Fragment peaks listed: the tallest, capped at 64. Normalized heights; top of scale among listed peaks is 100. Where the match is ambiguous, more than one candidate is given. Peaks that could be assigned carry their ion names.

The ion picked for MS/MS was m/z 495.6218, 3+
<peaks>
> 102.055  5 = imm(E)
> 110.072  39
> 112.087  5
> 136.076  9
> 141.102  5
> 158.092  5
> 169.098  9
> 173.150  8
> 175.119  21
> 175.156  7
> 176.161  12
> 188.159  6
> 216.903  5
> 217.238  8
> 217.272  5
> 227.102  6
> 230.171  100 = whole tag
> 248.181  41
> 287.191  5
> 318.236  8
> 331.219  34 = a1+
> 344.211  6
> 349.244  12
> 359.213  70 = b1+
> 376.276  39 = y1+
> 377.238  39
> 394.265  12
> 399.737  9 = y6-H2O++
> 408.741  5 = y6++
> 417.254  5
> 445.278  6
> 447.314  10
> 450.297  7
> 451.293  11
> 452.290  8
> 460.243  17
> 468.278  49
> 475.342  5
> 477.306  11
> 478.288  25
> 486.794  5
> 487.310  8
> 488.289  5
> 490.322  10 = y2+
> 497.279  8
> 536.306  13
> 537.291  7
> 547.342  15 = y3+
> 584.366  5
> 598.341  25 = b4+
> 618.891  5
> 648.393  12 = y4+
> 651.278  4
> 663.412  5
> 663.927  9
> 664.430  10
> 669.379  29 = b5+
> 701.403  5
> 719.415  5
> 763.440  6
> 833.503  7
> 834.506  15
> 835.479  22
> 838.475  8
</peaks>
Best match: [+229.1629]-EPAAAPATGNK[+229.1629]
Confidence: 0.99
Molecular formula: C59[13C]8H111N15[15N]2O20
Mass error: +2.4 ppm
Intensity explained: 38%
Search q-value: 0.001
Protein's organism: Rattus norvegicus

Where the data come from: Taxon: Rattus norvegicus. Experimental condition: material: adenohypophysis; multiplexed conditions: negative control and GnRH (gonadorelin) treated. Proteins were cut into peptides with trypsin. For these measurements the instrument was Q Exactive HF and fragmentation was done by HCD.